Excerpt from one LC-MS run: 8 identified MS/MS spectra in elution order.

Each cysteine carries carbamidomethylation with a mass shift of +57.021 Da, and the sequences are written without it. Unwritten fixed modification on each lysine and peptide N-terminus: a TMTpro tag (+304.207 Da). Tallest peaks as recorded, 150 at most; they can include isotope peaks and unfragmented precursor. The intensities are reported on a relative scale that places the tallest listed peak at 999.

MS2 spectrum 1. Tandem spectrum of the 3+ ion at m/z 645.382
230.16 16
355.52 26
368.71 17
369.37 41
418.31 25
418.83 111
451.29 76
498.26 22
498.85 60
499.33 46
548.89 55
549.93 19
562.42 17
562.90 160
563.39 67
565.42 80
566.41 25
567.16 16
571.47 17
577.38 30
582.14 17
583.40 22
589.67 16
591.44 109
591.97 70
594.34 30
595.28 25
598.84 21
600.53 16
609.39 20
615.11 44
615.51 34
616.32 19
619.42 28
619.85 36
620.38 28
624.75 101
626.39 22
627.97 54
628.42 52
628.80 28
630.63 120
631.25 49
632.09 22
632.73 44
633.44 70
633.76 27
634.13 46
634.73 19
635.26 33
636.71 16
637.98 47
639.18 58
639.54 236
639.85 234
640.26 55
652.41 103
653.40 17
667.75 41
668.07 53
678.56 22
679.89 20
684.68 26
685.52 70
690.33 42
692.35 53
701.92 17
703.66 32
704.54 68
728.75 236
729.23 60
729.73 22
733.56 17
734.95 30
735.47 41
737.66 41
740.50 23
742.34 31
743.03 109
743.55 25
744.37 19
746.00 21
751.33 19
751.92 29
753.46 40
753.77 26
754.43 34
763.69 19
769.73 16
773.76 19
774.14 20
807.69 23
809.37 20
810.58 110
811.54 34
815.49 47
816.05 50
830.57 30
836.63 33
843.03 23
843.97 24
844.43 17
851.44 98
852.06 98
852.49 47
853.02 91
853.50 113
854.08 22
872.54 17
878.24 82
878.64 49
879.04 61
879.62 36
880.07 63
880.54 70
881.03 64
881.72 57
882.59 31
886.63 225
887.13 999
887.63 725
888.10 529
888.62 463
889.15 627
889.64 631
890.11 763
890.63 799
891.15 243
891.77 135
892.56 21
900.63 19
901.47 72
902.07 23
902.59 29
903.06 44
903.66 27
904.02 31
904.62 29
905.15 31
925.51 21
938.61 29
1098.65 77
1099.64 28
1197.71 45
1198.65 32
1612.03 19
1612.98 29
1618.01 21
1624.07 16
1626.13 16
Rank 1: KVCQGTSNK [90%]
Explained intensity: 11%; Residues whose order the peaks leave open: none
Peak annotations:
639.54	precursor-H2O+++
562.90	b4++
418.83	b2++
810.58	y5+
591.44	b5++
652.41	y3+
565.42	y2+
1098.65	y7+
451.29	y1+
1197.71	y8+
737.66	b1+
753.46	y4+
811.54	y5+ isotope
836.63	b2+
1198.65	y8+ isotope
938.61	y6+
1099.64	y7+ isotope
566.41	y2+ isotope
653.40	y3+ isotope

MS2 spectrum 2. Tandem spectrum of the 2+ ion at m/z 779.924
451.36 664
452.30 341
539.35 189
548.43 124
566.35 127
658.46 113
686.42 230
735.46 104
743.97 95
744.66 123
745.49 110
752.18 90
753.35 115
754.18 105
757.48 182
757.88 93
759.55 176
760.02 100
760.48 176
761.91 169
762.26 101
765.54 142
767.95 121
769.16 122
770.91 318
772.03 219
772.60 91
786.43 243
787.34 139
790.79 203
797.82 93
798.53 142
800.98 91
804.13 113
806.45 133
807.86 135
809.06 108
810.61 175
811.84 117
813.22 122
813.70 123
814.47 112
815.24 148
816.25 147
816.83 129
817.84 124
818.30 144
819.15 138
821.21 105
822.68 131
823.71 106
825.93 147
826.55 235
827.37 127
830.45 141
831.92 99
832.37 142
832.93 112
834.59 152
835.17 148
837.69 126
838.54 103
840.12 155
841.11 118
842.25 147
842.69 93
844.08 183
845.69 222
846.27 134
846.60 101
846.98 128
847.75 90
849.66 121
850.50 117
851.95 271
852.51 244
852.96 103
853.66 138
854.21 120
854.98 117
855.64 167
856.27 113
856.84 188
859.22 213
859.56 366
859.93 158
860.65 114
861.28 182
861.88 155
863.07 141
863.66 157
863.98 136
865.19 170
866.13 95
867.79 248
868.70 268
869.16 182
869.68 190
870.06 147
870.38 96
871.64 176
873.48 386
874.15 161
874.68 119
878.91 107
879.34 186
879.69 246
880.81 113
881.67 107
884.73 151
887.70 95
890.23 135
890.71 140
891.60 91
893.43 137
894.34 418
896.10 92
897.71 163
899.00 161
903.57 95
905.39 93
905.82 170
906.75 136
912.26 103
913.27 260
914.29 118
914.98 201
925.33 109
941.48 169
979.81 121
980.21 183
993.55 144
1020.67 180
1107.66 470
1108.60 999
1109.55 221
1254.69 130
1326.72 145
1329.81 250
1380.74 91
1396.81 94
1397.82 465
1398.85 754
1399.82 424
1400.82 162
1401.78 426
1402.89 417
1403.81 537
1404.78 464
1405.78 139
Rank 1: FSFSGYDK [99%]
Explained intensity: 16%; Residues whose order the peaks leave open: none
Peak annotations:
1108.60	b7+
451.36	y1+
1107.66	y7+
873.48	y5+
770.91	precursor-H2O++
786.43	y4+
686.42	b3+
1109.55	b7+ isotope
539.35	b2+
993.55	b6+
830.45	b5+
787.34	y4+ isotope
566.35	y2+
658.46	a3+

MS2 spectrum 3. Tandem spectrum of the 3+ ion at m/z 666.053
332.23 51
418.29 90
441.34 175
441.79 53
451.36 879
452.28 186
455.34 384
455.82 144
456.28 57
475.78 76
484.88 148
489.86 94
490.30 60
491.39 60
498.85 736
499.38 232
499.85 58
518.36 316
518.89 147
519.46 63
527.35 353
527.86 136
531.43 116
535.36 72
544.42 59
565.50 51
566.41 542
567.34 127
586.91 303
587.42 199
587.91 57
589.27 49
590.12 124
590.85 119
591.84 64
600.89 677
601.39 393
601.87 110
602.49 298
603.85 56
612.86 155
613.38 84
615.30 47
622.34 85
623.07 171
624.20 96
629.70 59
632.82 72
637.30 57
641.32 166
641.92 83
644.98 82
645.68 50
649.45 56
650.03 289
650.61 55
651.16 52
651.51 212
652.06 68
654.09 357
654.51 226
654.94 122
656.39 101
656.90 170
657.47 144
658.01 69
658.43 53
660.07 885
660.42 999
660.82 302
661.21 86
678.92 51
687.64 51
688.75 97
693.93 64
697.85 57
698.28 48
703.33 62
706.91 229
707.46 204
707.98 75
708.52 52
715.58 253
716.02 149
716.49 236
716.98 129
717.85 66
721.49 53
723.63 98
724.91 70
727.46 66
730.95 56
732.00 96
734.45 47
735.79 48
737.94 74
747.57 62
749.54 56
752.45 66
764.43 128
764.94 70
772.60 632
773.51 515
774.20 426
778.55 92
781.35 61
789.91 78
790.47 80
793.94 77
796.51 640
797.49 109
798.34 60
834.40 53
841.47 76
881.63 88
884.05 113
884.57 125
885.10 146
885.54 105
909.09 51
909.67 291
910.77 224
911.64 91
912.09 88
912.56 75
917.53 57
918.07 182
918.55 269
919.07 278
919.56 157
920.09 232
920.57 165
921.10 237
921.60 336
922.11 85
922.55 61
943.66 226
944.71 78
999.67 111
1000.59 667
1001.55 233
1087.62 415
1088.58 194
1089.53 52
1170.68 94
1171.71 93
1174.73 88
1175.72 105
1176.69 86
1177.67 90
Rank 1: IIALGHSGFETDK [99%]
Explained intensity: 39%; Residues whose order the peaks leave open: A3-L4, E10-T11
Peak annotations:
660.42	precursor-H2O+++
451.36	y1+
498.85	b7++
600.89	b9++
1000.59	y6+
796.51	y4+
772.60	b5+
566.41	y2+
1087.62	y7+
455.34	b6++
527.35	b8++ or y12+++
518.36	b8-H2O++
909.67	b6+
715.58	b4+
1001.55	y6+ isotope
943.66	y5+
1088.58	y7+ isotope
452.28	y1+ isotope
641.32	y9++
612.86	y8++
716.02	b11++
567.34	y2+ isotope
531.43	b2+
797.49	y4+ isotope
418.29	b1+
944.71	y5+ isotope
544.42	y7++
649.45	y3-H2O+

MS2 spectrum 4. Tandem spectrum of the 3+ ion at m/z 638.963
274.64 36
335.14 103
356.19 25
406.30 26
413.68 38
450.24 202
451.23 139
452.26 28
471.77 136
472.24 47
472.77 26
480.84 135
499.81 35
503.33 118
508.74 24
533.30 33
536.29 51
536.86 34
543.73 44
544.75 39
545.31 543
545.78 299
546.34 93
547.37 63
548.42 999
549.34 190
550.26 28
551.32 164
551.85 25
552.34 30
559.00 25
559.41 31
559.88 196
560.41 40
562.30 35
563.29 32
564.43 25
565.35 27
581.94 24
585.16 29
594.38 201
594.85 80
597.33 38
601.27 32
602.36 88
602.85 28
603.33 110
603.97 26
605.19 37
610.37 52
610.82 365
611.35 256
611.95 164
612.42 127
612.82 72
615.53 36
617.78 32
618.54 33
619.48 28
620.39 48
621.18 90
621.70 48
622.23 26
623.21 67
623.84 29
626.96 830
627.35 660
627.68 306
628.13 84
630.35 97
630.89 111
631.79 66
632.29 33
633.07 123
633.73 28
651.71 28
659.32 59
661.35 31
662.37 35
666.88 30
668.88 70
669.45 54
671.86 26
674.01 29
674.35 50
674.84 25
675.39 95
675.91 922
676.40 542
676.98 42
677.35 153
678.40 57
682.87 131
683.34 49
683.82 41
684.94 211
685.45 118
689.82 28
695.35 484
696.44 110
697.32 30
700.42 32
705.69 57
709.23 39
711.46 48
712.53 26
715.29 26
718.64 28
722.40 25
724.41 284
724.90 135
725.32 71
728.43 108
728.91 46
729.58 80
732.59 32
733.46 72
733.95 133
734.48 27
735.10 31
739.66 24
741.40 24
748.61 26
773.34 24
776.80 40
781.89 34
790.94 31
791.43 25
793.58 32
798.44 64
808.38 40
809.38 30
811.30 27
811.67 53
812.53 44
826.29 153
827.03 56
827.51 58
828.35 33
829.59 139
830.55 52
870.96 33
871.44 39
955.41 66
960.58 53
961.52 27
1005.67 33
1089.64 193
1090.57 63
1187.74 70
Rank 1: YFLTMEMGSTDCR [99%]
Explained intensity: 24%; Residues whose order the peaks leave open: Y1-L3, G8-S9, C12-R13
Peak annotations:
545.31	b6++
695.35	y6+
610.82	b7++
724.41	y12++ or b10-H2O++
450.24	y3+
594.38	y10++
1089.64	b6+
551.32	y4+
826.29	y7+
829.59	b4+
682.87	b9++
633.07	precursor-H2O+++
696.44	y6+ isotope
728.43	b3+
335.14	y2+
630.35	b8-H2O++
955.41	y8+
1090.57	b6+ isotope
960.58	b5+
830.55	b4+ isotope
961.52	b5+ isotope

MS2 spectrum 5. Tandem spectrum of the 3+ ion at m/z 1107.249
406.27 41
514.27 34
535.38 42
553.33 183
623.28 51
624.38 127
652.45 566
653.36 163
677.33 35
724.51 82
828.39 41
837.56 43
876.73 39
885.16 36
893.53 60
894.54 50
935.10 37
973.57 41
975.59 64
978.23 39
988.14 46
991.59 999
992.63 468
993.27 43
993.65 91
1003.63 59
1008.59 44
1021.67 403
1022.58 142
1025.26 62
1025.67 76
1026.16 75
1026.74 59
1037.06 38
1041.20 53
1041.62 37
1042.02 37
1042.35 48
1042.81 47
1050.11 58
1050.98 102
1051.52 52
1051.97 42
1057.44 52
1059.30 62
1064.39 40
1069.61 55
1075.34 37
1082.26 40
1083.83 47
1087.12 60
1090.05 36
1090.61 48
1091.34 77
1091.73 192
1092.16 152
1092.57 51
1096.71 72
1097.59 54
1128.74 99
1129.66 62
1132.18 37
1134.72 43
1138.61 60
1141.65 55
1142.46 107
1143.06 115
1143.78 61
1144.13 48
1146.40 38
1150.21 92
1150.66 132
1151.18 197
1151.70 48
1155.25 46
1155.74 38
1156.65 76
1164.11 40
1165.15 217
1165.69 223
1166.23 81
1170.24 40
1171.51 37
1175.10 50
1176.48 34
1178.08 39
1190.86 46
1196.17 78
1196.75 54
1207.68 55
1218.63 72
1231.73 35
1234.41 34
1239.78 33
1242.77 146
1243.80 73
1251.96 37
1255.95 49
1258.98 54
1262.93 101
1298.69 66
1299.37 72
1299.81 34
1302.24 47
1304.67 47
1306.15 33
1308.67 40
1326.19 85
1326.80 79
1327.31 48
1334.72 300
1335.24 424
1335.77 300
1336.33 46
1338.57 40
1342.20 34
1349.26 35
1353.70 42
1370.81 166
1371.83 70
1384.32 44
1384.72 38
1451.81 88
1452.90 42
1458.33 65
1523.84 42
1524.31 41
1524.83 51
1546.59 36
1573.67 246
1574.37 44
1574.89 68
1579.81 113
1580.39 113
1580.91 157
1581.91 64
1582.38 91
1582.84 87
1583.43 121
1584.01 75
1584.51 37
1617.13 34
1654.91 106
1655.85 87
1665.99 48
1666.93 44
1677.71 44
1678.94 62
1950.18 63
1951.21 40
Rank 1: TFVPGSQPGEFTLGNIQNHPGLTSYVVR [99%]
Explained intensity: 45%; Residues whose order the peaks leave open: P4-S6, P8-E10, T12-L13, G14-I16, P20-G21, S24-V26
Peak annotations:
991.59	y9+
652.45	b3+
992.63	y9+ isotope
1021.67	b7+
1334.72	y25++
1573.67	b27++
1165.15	b19++
553.33	b2+
1370.81	y12+
653.36	b3+ isotope
1580.91	y14-NH3+
1242.77	y11+
1022.58	b7+ isotope
1654.91	y15+
1128.74	y10+
1150.21	y21++
1451.81	b11+
1655.85	y15+ isotope
724.51	y6+
1243.80	y11+ isotope
1371.83	y12+ isotope
1298.69	b22++
975.59	b16++
1581.91	y14-NH3+ isotope
1950.18	b16+
1129.66	y10+ isotope
893.53	b6+
1003.63	b7-H2O+
1665.99	b13+
1304.67	b10+
1008.59	y18++
1666.93	b13+ isotope
837.56	y7+
1523.84	b26++
535.38	b2-H2O+
1452.90	b11+ isotope
1353.70	y12-NH3+
406.27	b1+
973.57	y9-H2O+
1951.21	b16+ isotope
935.10	y17++
1349.26	b23++

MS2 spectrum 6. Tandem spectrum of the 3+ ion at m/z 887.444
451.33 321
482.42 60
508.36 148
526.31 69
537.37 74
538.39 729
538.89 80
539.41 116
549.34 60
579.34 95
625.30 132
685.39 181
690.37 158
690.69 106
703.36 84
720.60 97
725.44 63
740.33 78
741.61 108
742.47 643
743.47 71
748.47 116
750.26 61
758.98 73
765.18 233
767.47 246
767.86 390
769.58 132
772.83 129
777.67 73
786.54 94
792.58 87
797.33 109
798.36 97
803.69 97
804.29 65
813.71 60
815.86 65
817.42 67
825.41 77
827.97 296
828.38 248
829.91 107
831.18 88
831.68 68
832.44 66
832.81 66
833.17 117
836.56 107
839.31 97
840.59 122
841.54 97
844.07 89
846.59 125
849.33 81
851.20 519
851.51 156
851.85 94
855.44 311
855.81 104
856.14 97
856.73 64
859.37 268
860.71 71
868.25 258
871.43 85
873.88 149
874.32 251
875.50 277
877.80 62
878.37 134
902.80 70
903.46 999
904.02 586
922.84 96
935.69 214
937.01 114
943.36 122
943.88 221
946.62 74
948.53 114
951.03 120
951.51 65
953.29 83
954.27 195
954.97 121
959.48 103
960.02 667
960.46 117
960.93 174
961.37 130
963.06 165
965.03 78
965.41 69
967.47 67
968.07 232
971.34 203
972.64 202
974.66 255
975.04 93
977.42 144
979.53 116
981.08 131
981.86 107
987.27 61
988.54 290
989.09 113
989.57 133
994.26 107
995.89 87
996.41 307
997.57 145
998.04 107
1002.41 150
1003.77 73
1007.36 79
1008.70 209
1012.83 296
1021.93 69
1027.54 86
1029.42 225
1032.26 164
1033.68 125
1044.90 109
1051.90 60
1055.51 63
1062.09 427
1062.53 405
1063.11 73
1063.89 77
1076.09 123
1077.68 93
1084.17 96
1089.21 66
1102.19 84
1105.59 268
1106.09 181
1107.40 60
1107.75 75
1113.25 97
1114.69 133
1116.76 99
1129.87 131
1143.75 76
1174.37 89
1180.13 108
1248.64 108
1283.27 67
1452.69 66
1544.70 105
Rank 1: LSCM[Oxidation]TNCEDINFLGFSK [90%]
Explained intensity: 25%; Residues whose order the peaks leave open: L1-N6, C7-I10
Peak annotations:
903.46	b12++
538.39	y2+
960.02	b13++
742.47	y4+
1062.09	b15++
451.33	y1+
855.44	y5+
988.54	b14++
1105.59	b16++
685.39	y3+
1002.41	y6+
772.83	b10++
829.91	b11++
1544.70	b10+
1116.76	y7+
1027.54	b6+
743.47	y4+ isotope
817.42	y11++
725.44	y4-NH3+

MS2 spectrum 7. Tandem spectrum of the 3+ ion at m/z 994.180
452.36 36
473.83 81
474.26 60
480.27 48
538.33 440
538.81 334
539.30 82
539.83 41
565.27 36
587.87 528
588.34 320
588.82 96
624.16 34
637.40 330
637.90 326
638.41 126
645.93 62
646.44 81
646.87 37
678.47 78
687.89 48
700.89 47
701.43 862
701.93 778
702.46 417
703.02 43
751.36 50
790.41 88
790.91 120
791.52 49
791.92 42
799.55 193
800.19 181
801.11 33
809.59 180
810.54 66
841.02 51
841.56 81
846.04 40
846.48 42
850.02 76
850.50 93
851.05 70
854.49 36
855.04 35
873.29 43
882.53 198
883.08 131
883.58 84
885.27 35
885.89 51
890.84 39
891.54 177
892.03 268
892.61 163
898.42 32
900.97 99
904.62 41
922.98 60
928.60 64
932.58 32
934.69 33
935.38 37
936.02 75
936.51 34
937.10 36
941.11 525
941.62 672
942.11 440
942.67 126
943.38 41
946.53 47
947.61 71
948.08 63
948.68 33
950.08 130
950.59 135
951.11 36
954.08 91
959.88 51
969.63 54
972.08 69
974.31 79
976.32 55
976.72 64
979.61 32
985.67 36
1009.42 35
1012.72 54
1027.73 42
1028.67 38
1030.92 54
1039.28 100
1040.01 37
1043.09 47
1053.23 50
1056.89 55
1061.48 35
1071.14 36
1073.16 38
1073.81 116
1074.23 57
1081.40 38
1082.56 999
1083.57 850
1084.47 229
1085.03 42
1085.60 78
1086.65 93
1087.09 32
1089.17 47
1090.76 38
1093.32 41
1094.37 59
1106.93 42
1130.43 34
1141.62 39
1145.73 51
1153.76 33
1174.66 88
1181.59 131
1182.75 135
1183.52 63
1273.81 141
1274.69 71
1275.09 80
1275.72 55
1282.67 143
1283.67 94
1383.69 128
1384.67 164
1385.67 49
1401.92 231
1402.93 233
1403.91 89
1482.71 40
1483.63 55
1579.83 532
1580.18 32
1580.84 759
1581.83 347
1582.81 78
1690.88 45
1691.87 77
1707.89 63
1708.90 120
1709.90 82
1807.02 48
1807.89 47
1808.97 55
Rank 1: FILMHEVVQPVTTVPSFMEDNSR [99%]
Explained intensity: 41%; Residues whose order the peaks leave open: P15-S16, M18-R23
Peak annotations:
1082.56	y9+
701.43	b9++
1083.57	y9+ isotope
1579.83	y14+
587.87	b7++
941.11	b14-H2O++
538.33	b6++
637.40	b8++
1402.93	b9+ isotope
1401.92	b9+
799.55	b11++
809.59	b4+
891.54	b13-H2O++
1282.67	y11+
1273.81	b8+
1181.59	y10+
950.08	b14++
1383.69	y12+
900.97	b13++
1283.67	y11+ isotope
1086.65	y19++
790.41	y14++
1174.66	b7+
473.83	b5++
678.47	b3+
1274.69	b8+ isotope
810.54	b4+ isotope
928.60	b5-H2O+
1707.89	y15+
751.36	y6+
1807.02	y16+
1807.89	y16+ isotope
946.53	b5+
1482.71	y13+
854.49	y15++
452.36	b1+
898.42	y7+

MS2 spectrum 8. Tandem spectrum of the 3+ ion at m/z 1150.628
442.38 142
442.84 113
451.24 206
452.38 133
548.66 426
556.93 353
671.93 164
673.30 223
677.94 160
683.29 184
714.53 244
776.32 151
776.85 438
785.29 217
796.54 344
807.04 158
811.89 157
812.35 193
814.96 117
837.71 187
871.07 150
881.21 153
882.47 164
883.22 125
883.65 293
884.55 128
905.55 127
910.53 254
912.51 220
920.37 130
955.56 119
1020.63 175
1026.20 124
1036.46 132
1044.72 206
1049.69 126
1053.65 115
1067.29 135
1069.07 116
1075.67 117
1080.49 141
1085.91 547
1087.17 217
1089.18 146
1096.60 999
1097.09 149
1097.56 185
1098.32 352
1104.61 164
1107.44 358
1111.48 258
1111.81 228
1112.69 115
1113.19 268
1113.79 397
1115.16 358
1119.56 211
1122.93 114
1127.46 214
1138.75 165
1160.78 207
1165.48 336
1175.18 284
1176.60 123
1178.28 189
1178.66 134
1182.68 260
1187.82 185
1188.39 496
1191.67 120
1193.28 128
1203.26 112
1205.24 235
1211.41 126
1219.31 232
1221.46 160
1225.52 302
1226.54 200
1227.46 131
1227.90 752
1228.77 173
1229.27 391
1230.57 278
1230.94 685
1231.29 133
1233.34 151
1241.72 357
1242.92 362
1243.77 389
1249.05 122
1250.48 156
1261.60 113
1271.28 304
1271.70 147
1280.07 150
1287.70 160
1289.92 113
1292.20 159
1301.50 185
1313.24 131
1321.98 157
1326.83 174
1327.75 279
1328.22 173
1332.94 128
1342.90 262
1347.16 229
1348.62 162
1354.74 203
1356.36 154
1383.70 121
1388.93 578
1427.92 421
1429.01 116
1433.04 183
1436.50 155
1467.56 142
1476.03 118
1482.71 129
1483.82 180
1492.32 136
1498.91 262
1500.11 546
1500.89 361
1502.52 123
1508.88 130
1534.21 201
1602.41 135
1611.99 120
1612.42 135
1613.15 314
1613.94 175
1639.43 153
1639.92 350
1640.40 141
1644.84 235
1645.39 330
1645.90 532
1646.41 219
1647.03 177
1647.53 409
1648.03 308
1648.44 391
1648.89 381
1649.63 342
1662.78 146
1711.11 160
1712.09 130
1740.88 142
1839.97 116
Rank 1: FCALNWEEQSAVVLATVDNDKK [99%]
Explained intensity: 21%; Residues whose order the peaks leave open: C2-A3, S10-A11, N19-D20
Peak annotations:
1096.60	b6+
1227.90	y5+
1500.11	y21++
1427.92	y7+
556.93	y4++
796.54	b4+
1225.52	b7+
883.65	y2+
1327.75	y18++
1113.19	y15++
1498.91	y8+
910.53	b5+
451.24	y1+
1354.74	b8+
1226.54	b7+ isotope
683.29	b3+
1326.83	y6+
1228.77	y5+ isotope
1711.11	y10+
1712.09	y10+ isotope
1482.71	b9+
884.55	y2+ isotope
905.55	y11++
1611.99	y9+
1429.01	y7+ isotope

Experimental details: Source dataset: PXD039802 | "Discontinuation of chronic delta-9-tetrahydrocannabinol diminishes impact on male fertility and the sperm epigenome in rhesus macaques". In terms of species, the sample is from Macaca mulatta. Recorded for this sample: run type: fraction series; material: seminal fluid; mixed conditions: pre-THC, moderate THC, heavy THC and post-discontinuation samples plus pooled reference. Enzyme used for proteolysis: trypsin. Instrument used: Orbitrap Fusion. Low-resolution MS/MS; allow 0.5 m/z on fragment masses.